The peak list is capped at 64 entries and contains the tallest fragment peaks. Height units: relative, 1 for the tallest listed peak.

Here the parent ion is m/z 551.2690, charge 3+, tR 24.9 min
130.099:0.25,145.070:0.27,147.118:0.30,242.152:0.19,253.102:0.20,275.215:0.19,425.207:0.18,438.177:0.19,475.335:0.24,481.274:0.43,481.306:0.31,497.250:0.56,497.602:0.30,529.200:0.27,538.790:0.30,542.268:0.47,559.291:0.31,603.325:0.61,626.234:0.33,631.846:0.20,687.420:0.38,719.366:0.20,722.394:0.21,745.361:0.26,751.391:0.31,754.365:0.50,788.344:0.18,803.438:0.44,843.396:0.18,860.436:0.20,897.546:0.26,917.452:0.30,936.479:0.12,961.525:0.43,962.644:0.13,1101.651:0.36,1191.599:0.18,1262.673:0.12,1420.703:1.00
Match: GSSGTADDPLM[+15.9949]ESLKK
Est. probability: 0.99
Modified residues: oxidation on M11 | Elemental formula: C67H114N18O28S | Share of listed intensity explained: 40% | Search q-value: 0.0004 | Measured neutral mass: 1650.785 Da
Fragment annotation: y1 at 147.118, y2 at 275.215, y4 at 475.335, y6 at 751.391, y8 at 961.525, y8++ at 481.274, y9++ at 538.790, y10 at 1191.599, y11 at 1262.673, y11++ at 631.846, y13 at 1420.703, y14++ at 754.365, y8-CH4SO at 897.546, y14-H2O++ at 745.361

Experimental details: Organisms in this study: Arabidopsis thaliana and Zea mays. The protein sample was treated with trypsin for digestion. What were the spectra measured on? TripleTOF 5600.